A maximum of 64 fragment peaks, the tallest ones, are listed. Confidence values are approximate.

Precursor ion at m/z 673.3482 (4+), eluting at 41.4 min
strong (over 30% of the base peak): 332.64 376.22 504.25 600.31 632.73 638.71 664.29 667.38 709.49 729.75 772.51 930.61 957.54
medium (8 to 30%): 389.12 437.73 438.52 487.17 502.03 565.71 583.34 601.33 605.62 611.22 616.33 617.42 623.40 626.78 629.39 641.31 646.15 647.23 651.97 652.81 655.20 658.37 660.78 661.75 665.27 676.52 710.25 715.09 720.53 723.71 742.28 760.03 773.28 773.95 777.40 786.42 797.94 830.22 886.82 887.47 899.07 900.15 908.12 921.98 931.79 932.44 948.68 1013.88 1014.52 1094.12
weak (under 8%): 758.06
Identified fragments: 332.64 -> y3²⁺; 376.22 -> y1; 504.25 -> y2; 638.71 -> b15³⁺; 664.29 -> y3; 665.27 -> y3 isotope; 729.75 -> b17³⁺; 758.06 -> b11²⁺; 772.51 -> b18³⁺; 777.40 -> y4; 908.12 -> b14²⁺; 957.54 -> b15²⁺; 1013.88 -> b16²⁺; 1094.12 -> b17²⁺
ID: C[+57.0215]HPGYK[+229.1629]PTTDEPTTVIC[+57.0215]QK[+229.1629], very high, 99%
PTMs: carbamidomethylation on C1, a TMT 6/10/11-plex tag on K6, carbamidomethylation on C17 and a TMT 6/10/11-plex tag on K19; Error: +1.0 ppm; Intensity explained: 39%; Backbone bonds with an ion: 6 of 18; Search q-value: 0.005; Taxon: Homo sapiens; Measured neutral mass: 2689.364 Da; Order not shown by the fragments: C1-E11, P12-T14

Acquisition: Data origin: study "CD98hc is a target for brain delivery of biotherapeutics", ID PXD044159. Sampled organism(s): Homo sapiens. The proteins underwent trypsin digestion. These are CID spectra acquired on Orbitrap Fusion. Fragments were measured at unit resolution, so match them within 0.5 m/z.